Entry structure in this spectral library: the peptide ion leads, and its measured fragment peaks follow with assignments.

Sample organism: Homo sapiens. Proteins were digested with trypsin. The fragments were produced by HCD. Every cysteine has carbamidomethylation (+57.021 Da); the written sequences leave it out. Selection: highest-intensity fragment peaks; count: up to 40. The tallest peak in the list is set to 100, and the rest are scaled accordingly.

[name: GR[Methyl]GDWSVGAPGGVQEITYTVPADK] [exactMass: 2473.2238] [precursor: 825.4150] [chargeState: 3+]
Ion m/z      Intensity    label
212.103      5            int(PGG)
258.108      4            int(QE)
262.139      6            y2
283.176      10
311.170      8            int(PGGV)
430.229      80           y4
439.228      9            int(PGGVQ)
529.296      6            y5
556.268      5            b12++
568.270      12           int(PGGVQE)
623.818      6            y11-H2O++
630.343      12           y6
673.305      6            b6
681.360      8
734.353      11           b15++
744.370      4
772.370      13           b7
779.393      5            y15-NH3++
787.905      42           y15++
790.881      5
793.407      19           y7
819.409      4            p-H2O+++
829.396      12           b8
842.421      4
872.434      21           a9
883.397      5            b9-NH3
886.221      6
894.455      33           y8
900.432      100          b9
1007.540     17           y9
1028.502     6
1054.495     5            b11
1111.540     10
1127.574     5
1136.580     15           y10
1182.604     5            a13
1210.592     19           b13
1264.637     13           y11
1477.743     4            y14
1574.811     10           y15
END
Certainty: 99%